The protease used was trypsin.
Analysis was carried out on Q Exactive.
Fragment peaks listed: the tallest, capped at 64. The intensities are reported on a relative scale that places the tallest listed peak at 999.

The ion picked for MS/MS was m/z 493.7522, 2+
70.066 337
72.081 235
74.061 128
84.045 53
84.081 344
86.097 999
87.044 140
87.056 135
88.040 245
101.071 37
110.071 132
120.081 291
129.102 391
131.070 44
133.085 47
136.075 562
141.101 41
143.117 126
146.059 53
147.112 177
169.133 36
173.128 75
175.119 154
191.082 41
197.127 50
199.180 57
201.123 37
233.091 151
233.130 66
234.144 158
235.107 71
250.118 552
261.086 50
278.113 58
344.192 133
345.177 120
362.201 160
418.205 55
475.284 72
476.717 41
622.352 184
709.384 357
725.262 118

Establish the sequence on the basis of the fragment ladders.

The precursor sits at m/z 493.7522 with charge 2+, so the neutral mass is 985.490 Da.

With water plus a proton (19.018) as the starting point, the y ladder from the C-terminus reads:
y1 147.112: +128.094 = K
y2 234.144: +87.032 = S
y3 362.201: +128.057 = Q
y4 475.284: +113.083 = L/I
y5 622.352: +147.068 = F
y6 709.384: +87.032 = S
From the end of the y ladder to the whole peptide (MH+): 277.11 = a gap that could be N + Y

Combined: <gap 277.11>SFLQSK. These steps give only the mass of each gap. L is written for L/I.

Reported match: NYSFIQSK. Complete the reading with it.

The gap of 277.11 is NY, calculated 277.106.
Its calculated mass is 985.487 Da, and the precursor gives 985.490.

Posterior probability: 99%
Ions assigned: Imm-Q-NH3 at 84.045 | Imm-K-NH3 at 84.081 | Imm-L/I at 86.097 | a1 at 87.056 | Imm-Q at 101.071 | Imm-F at 120.081 | y1-H2O at 129.102 | Imm-Y at 136.075 | y1 at 147.112 | y2 at 234.144 | int(SF) at 235.107 | a2 at 250.118 | b2-NH3 at 261.086 | b2 at 278.113 | y3-H2O at 344.192 | y3-NH3 at 345.177 | y3 at 362.201 | y4 at 475.284 | y5 at 622.352 | y6 at 709.384